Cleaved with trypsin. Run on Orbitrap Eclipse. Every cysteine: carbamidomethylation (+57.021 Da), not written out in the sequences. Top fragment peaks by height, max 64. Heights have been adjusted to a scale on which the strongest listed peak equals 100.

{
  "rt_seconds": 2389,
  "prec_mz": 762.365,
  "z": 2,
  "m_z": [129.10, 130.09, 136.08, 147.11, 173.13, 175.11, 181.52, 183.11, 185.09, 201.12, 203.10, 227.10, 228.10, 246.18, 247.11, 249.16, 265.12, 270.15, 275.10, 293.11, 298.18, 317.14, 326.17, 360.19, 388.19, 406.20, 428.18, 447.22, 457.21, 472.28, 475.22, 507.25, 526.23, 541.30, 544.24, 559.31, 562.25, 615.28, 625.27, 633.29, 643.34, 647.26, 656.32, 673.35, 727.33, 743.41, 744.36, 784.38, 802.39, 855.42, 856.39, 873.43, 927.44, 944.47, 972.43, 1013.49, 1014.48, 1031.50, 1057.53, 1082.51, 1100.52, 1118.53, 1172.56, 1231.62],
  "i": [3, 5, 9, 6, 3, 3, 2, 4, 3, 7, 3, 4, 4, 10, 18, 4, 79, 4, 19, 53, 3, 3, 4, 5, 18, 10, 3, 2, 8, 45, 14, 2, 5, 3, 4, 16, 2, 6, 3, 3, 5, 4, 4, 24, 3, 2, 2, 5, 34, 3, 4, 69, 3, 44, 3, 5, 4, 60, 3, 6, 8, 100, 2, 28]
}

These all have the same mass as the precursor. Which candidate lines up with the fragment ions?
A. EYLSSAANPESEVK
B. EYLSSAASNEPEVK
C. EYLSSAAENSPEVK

Which one? C, EYLSSAAENSPEVK. Matched b and y ions per candidate: 10 for A, 11 for B and 13 for C.

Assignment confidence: confident, 99%
Identified fragments:
129.10 → y1-18
130.09 → y1-17
136.08 → immonium Y
147.11 → y1
173.13 → int. LS-28
183.11 → int. LS-18
185.09 → int. SP
201.12 → int. LS
227.10 → int. PE
246.18 → y2
265.12 → a2
275.10 → b2-18
293.11 → b2
317.14 → int. SSAA
326.17 → int. PEV
388.19 → b3-18
406.20 → b3
428.18 → int. ENSP
472.28 → y4
475.22 → b4-18
507.25 → y10-18^2+
541.30 → y5-18
559.31 → y5
562.25 → b5-18
633.29 → b6-18
673.35 → y6
784.38 → y7-18
802.39 → y7
855.42 → y8-18
873.43 → y8
927.44 → y9-17
944.47 → y9
1013.49 → y10-18
1014.48 → y10-17
1031.50 → y10
1100.52 → y11-18
1118.53 → y11
1231.62 → y12